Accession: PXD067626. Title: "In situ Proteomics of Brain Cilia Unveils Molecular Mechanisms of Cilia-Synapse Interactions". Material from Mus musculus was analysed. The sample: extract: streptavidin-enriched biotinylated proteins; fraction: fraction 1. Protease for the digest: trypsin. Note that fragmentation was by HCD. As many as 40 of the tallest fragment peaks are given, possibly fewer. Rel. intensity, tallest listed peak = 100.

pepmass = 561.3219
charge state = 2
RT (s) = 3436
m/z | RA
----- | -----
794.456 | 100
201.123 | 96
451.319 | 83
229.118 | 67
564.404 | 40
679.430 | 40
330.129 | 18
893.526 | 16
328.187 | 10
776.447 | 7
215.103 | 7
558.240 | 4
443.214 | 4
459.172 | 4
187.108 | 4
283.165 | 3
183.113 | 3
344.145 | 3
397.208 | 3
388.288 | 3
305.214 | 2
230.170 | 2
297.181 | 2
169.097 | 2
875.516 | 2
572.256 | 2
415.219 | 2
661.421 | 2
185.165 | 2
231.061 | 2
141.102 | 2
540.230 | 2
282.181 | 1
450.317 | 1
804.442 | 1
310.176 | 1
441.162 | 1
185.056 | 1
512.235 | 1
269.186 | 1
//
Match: DLVDDLK[TMTpro]
How sure: 0.99
Also possible: none found
Modifications: a TMTpro tag on K7; Formula: C43[13C]7H85N9[15N]2O17; Theoretical neutral mass: 1120.6300 Da; Precursor mass error: -0.7 ppm; Matched intensity: 93%; Bond coverage: 5 of 6; Source protein: Annexin A5 (Anxa5, P48036); Order not fixed by the main ion series: D1-L2
Peak annotations:
187.11 VD-28 internal
201.12 a2
215.10 VD internal
229.12 b2
231.06 DD internal
305.21 cleaved tag
310.18 b3-18
328.19 b3
330.13 VDD internal
344.15 DDL internal
415.22 a4
443.21 b4
451.32 y1
540.23 b5-18
558.24 b5
564.40 y2
661.42 y3-18
679.43 y3
776.45 y4-18
794.46 y4
875.52 y5-18
893.53 y5